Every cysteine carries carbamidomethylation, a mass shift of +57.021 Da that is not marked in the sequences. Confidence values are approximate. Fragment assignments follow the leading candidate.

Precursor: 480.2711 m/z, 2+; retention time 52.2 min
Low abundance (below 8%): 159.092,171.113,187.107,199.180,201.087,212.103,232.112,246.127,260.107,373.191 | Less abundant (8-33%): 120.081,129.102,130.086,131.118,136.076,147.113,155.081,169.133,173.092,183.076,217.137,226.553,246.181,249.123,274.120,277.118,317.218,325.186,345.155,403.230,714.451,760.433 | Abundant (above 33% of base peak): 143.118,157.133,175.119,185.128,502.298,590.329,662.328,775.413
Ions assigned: 157.133 is a2+, 175.119 is y1+, 185.128 is b2+, 232.112 is CV-CO internal, 246.127 is IC-CO internal, 260.107 is CV internal, 274.120 is IC internal, 373.191 is ICV internal, 403.230 is y3+, 502.298 is y4+, 662.328 is y5+, 775.413 is y6+
Best hit: AIICVIDR
Match confidence: low, 50%
Other possibilities: AILCVIDR, low, 50%

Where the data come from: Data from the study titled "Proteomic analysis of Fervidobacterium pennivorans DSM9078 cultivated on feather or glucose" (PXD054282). The sample was prepared from Fervidobacterium pennivorans DSM 9078. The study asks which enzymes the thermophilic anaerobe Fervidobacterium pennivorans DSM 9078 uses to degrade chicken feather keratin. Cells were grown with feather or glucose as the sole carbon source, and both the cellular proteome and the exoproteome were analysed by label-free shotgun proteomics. Sample conditions: strain: DSM 9078; genome: CP003260. Protease for the digest: trypsin. Measured on Orbitrap Exploris 480.